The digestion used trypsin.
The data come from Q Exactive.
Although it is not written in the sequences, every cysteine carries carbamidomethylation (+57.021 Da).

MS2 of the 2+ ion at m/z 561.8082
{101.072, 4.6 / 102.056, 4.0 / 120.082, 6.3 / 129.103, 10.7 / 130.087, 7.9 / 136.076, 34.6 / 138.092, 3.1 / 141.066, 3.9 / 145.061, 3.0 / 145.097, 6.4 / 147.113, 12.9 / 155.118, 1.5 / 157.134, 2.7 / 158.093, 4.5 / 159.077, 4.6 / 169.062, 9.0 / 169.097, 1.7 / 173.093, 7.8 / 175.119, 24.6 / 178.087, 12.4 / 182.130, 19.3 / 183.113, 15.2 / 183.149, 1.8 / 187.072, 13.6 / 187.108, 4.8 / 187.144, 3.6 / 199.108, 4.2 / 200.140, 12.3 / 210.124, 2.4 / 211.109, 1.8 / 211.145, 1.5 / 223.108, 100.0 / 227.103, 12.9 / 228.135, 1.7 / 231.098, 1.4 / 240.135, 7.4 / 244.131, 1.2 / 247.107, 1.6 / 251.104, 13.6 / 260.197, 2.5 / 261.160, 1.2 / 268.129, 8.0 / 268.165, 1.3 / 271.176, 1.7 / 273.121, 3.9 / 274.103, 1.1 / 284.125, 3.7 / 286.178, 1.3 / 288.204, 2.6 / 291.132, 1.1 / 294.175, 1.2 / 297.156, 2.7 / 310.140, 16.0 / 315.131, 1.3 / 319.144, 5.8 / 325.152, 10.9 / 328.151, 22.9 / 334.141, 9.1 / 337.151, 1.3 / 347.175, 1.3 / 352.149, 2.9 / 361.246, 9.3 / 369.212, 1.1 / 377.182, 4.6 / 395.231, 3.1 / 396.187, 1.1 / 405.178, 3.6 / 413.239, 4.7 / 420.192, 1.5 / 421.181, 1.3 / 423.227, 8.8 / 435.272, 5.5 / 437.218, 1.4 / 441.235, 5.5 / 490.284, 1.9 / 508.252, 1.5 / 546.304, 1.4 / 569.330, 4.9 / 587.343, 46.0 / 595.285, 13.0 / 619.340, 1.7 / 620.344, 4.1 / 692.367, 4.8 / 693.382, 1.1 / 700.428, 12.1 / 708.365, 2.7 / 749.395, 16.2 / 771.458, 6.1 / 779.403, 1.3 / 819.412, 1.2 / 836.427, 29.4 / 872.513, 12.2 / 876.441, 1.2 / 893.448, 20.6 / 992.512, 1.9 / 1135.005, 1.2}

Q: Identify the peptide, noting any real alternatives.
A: SYTALPETIK
Probability correct: 99%

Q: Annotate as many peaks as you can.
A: 102.056 Imm-E | 129.103 y1-H2O | 130.087 y1-NH3 | 136.076 Imm-Y | 147.113 y1 | 223.108 a2 | 251.104 b2 | 260.197 y2 | 268.165 int TAL-H2O | 286.178 int TAL | 294.175 y5++ | 310.140 int PET-H2O | 328.151 int PET | 334.141 b3-H2O | 352.149 b3 | 361.246 y3 | 405.178 b4-H2O | 441.235 int LPET | 490.284 y4 | 569.330 y5-H2O | 587.343 y5 | 700.428 y6 | 771.458 y7 | 872.513 y8

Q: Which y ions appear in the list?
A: y1, y2, y3, y4, y5, y6, y7 and y8.

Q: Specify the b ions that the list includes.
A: b2 and b3.